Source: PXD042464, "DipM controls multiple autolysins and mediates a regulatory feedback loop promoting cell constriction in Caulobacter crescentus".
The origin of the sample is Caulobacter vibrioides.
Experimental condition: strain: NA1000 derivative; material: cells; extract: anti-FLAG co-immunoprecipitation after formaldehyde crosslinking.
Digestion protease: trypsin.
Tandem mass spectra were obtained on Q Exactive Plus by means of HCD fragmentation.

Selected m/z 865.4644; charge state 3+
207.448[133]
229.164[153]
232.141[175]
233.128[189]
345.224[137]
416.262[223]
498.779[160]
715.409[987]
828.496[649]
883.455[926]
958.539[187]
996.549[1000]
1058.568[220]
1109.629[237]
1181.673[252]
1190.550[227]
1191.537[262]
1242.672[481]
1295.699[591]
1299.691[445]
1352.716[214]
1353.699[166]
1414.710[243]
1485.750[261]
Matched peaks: 232.141 = y2, 345.224 = y3, 416.262 = y4, 715.409 = y7, 828.496 = y8, 1058.568 = y10, 1242.672 = y12, 1299.691 = y13, 1414.710 = y14, 1485.750 = y15, 883.455 = b9, 996.549 = b10, 498.779 = b10++, 1109.629 = b11, 1295.699 = b13, 1352.716 = b14
Putative peptide: VGDRIVAGDIIADGPSTELGELALGR
Conf.: very likely
Mods: none | Calculated monoisotopic mass: 2593.3711 Da | Mass error: +0.1 ppm | Bond coverage: 12 of 25 | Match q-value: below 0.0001 | Source protein: DNA-directed RNA polymerase subunit beta (rpoB, B8GZW7) | Position in protein: 779-804 | Species: Caulobacter vibrioides | Measured neutral mass: 2593.371 Da | Stretches of unproven order: V1-D9, P15-S16, T17-E18, G20-L22, G25-R26